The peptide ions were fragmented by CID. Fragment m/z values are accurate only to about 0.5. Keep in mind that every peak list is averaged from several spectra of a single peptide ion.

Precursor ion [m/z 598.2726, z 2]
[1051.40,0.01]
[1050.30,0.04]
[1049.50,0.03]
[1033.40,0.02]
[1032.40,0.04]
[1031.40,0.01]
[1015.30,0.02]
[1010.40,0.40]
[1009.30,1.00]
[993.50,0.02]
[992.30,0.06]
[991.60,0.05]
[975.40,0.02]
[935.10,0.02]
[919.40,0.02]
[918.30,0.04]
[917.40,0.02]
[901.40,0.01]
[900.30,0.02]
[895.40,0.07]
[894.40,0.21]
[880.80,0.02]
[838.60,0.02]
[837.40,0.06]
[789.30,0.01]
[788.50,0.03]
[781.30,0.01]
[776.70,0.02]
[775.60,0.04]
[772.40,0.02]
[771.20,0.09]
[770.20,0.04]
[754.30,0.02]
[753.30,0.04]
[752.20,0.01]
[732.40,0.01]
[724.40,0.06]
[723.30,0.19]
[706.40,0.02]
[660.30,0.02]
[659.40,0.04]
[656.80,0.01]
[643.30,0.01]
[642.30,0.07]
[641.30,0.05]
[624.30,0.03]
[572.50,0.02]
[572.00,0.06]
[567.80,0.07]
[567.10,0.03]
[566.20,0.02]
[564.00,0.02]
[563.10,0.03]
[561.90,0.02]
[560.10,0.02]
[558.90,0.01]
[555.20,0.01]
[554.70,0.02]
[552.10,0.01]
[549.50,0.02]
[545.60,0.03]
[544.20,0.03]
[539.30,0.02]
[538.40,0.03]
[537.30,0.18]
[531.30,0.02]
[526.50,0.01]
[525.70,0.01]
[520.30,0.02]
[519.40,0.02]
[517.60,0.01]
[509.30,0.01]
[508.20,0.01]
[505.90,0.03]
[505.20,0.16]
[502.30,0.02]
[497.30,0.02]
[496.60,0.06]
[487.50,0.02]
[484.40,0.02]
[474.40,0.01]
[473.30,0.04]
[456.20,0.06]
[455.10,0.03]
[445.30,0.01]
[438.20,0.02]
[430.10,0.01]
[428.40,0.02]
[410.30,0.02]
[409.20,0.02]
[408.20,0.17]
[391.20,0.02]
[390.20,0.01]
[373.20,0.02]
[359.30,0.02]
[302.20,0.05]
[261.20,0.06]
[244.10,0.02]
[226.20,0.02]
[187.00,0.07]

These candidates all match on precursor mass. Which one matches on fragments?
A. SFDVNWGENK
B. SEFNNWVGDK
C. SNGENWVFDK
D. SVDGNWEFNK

The answer is D, SVDGNWEFNK. The matched b and y ions number 6 for A, 4 for B, 6 for C and 17 for D.

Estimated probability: 99%
Peak labels:
261.20: y2
302.20: b3
408.20: y3
409.20: y3 iso1
455.10: b5-H2O
456.20: b5-NH3
473.30: b5
474.40: b5 iso1
505.20: y8(2+)
537.30: y4
538.40: y4 iso1
641.30: b6-H2O
642.30: b6-NH3
643.30: b6-NH3 iso1
659.40: b6
660.30: b6 iso1
706.40: y5-NH3
723.30: y5
724.40: y5 iso1
771.20: b7-NH3
837.40: y6
838.60: y6 iso1
894.40: y7
895.40: y7 iso1
917.40: b8-H2O
918.30: b8-NH3
919.40: b8-NH3 iso1
1009.30: y8
1010.40: y8 iso1
1032.40: b9-NH3
1033.40: b9-NH3 iso1
1049.50: b9